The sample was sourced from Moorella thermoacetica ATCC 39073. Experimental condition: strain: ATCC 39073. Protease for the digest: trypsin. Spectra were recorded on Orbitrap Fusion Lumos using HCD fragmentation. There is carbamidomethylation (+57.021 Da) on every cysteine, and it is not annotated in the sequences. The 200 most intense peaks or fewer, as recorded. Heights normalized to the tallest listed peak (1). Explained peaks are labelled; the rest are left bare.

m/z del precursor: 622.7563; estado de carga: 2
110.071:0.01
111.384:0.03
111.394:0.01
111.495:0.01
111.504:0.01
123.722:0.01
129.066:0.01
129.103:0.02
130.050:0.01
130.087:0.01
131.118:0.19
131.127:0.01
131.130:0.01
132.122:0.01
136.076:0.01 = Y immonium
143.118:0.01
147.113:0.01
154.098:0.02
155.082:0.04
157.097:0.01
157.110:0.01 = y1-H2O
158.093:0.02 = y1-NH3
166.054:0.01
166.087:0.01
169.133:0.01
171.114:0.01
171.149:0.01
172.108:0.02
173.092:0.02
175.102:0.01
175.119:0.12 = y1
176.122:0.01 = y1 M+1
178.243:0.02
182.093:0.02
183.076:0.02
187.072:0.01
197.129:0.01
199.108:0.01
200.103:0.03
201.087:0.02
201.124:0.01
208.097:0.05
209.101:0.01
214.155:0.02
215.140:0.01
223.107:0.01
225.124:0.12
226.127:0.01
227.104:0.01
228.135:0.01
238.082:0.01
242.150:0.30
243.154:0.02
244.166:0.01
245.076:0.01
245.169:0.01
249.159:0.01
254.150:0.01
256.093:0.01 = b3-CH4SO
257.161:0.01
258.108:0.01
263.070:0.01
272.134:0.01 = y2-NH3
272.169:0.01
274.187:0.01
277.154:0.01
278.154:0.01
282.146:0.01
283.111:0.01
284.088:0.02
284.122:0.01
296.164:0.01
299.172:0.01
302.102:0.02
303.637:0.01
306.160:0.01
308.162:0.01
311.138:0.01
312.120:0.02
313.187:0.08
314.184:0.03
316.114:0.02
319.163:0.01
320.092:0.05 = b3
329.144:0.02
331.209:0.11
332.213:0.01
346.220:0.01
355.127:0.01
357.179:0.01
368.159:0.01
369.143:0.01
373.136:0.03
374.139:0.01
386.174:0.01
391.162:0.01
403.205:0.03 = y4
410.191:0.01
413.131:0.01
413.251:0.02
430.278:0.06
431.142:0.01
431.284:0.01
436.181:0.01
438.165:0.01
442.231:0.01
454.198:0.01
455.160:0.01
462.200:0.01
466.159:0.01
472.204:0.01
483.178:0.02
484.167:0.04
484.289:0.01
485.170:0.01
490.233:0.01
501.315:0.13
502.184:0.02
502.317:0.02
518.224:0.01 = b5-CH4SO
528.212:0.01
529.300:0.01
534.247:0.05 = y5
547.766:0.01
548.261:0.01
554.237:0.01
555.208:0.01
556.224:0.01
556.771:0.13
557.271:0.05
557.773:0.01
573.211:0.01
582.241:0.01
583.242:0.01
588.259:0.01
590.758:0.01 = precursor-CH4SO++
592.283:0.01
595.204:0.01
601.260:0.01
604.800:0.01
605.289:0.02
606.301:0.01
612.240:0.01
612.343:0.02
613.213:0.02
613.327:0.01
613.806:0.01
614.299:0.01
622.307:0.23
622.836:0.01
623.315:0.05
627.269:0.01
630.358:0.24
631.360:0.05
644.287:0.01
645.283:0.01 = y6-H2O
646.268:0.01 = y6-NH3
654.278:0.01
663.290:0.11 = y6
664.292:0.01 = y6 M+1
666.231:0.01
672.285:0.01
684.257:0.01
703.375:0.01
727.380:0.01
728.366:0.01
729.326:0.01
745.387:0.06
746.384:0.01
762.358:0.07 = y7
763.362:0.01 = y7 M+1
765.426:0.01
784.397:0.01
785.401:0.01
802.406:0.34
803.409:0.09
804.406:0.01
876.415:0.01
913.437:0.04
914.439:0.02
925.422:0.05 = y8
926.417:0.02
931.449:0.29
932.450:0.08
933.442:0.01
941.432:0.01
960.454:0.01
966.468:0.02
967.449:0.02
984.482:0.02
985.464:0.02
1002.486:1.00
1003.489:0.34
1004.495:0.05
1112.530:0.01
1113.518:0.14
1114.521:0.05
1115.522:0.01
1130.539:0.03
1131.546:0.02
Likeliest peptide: GDM(+15.99)YVEMGGNR, probability 90%
Chemical formula: C49H77N15O19S2; Precursor mass error: +1.5 ppm; Taxon: Moorella thermoacetica; Residues whose order the peaks leave open: G1-M3, G8-N10
Probably mixed in: IQAEGDEAVGVR (2+), giving b2 242.150, y2 274.187, b3 313.187, y3 331.209, y4 430.278, b4 442.231, y5 501.315, y6 630.358, y7 745.387, y8 802.406, y9 931.449, y10 1002.486